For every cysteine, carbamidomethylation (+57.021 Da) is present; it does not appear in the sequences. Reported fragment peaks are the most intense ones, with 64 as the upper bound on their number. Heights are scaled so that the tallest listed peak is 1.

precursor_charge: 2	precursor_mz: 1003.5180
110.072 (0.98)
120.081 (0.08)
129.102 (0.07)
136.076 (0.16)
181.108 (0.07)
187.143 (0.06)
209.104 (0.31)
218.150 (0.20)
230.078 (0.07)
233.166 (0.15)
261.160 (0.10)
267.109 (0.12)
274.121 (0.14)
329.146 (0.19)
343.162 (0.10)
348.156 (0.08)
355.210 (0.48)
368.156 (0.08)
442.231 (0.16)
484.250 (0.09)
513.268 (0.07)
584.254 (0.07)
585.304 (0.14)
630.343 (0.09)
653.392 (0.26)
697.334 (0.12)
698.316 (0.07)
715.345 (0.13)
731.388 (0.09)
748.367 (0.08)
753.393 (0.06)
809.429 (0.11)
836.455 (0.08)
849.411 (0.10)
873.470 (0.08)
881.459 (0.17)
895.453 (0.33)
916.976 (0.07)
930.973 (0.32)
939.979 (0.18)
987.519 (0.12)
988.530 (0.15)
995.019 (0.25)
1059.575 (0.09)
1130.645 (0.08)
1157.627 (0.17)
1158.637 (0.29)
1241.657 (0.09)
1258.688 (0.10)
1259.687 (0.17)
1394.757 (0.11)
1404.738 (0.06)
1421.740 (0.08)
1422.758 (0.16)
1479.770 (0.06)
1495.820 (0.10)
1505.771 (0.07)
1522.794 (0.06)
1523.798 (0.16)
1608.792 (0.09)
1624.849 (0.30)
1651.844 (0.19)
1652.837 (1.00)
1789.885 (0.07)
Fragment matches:
y2 +AK: 218.150
y3 +H: 355.210
y4 +E: 484.250
y5 +T: 585.304
y6 +Y: 748.367
y7 +T: 849.411
b2 +FL: 261.160
b8: 987.519
b10 +AV: 1157.627
b11 +T: 1258.688
b12 +Y: 1421.740
b13 +T: 1522.794
b14 +E: 1651.844
y1-H2O: 129.102
b11-NH3: 1241.657
b12-NH3: 1404.738
b13-NH3: 1505.771
b13-NH3(2+): 753.393
a2: 233.166
parent-NH3(2+): 995.019
internal-ENV: 343.162
internal-TEH: 368.156
imm H: 110.072
imm F: 120.081
imm Y: 136.076
b8 13C: 988.530
Match: FLENVIRDAVTYTEHAK
Confidence: 99%
Elemental formula: C90H140N24O28; Calculated monoisotopic mass: 2005.0269 Da; Intensity explained: 41%; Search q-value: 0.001; Protein's organism: Homo sapiens; Neutral mass: 2005.021 Da; Cleavage: one end was not made by the enzyme; Order not fixed by the main ion series: F1-L2, E3-D8, A9-V10, A16-K17

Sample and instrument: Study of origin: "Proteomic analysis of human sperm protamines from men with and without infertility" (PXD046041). This one is from Homo sapiens. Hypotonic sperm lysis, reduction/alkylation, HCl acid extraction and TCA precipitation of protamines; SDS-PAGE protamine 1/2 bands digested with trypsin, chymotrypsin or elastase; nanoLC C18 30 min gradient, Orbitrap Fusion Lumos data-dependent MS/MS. Experimental condition: material: sperm; extract: acid-extracted protamines, gel bands of protamine 1 and 2. Digestion: trypsin. Analysis was carried out on Orbitrap Fusion Lumos.